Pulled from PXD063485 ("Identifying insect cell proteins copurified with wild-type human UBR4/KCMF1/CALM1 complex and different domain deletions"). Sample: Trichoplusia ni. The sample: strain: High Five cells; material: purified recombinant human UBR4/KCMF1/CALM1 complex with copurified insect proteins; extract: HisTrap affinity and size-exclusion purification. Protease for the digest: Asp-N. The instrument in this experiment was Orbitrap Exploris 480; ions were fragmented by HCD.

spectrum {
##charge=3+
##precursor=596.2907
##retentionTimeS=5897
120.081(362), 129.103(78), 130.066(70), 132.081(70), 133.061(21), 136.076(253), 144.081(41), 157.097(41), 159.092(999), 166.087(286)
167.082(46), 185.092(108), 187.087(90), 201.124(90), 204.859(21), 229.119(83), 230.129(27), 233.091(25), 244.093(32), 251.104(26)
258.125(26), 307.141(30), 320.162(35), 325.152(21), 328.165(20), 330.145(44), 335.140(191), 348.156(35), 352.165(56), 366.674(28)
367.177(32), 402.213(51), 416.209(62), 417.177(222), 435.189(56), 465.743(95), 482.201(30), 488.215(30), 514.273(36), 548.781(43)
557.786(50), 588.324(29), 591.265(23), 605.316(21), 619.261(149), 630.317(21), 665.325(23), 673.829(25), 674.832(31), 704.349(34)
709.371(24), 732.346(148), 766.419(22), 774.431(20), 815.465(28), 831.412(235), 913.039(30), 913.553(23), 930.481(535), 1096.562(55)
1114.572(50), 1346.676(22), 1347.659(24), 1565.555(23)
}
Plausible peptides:
  DQTHHIVVPSYSAWF	firm, 99%
Mods: none
Calculated mass: 1785.8475 Da
Precursor mass error: +1.6 ppm
Share of listed intensity explained: 73%
Bonds covered: 10 of 14
Source protein: SWI/SNF complex subunit SMARCC2 (LOC113499562, A0A7E5W5W6)
Species: Trichoplusia ni
Stretches of unproven order: D1-Q2, T3-H4, Y11-A13
Fragment annotation:
* 166.087 = y1
* 352.165 = y2
* 244.093 = b2
* 482.201 = b4
* 619.261 = b5
* 732.346 = b6
* 366.674 = b6^2+
* 831.412 = b7
* 416.209 = b7^2+
* 930.481 = b8
* 465.743 = b8^2+
* 514.273 = b9^2+
* 1114.572 = b10
* 557.786 = b10^2+
* 233.091 = b4-NH3^2+
* 1096.562 = b10-H2O
* 548.781 = b10-H2O^2+
* 630.317 = b11-H2O^2+
* 673.829 = b12-H2O^2+
* 591.265 = a5
* 704.349 = a6
* 157.097 = PS-CO internal
* 167.082 = PS-H2O internal
* 185.092 = PS internal
* 230.129 = AW-CO internal
* 251.104 = SY internal
* 258.125 = AW internal
* 330.145 = PSY-H2O internal
* 348.156 = PSY internal
* 435.189 = PSYS internal
* 120.081 = Imm-F
* 136.076 = Imm-Y
* 159.092 = Imm-W